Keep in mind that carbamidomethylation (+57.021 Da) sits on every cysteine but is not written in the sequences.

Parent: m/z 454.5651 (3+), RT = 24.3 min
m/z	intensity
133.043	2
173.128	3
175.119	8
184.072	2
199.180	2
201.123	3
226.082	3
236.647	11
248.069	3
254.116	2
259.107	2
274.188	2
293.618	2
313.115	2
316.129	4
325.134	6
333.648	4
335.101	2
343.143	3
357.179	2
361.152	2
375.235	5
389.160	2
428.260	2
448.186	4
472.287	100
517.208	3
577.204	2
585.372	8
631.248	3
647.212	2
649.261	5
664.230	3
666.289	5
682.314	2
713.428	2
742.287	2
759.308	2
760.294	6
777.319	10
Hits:
1. ISCSSNQLPTVR: 0.99
Modifications: only the fixed ones; Molecular formula: C55H96N18O20S; Monoisotopic mass: 1360.6769 Da; Error: -2.5 ppm; Cleavages seen: 9 of 11; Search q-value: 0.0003; Neutral mass: 1360.673 Da; Stretches of unproven order: I1-S2, S5-N6
Ions assigned: 133.043: Imm-C(cam) | 173.128: a(2) | 175.119: y(1) | 201.123: b(2) | 236.647: y(4) 2+ | 248.069: SC internal | 274.188: y(2) | 335.101: SCS internal | 343.143: b(3)-H2O | 361.152: b(3) | 375.235: y(3) | 448.186: b(4) | 472.287: y(4) | 517.208: b(5)-H2O | 585.372: y(5) | 631.248: b(6)-H2O | 649.261: b(6) | 713.428: y(6) | 759.308: b(7)-H2O | 760.294: b(7)-NH3 | 777.319: b(7)

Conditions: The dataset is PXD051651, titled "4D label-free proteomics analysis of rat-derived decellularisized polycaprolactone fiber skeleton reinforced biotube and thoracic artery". Taxonomy: Rattus norvegicus. Sample details: material: decellularized polycaprolactone fiber reinforced biotube. The peptides come from proteins digested with trypsin. These are HCD spectra acquired on Orbitrap Fusion.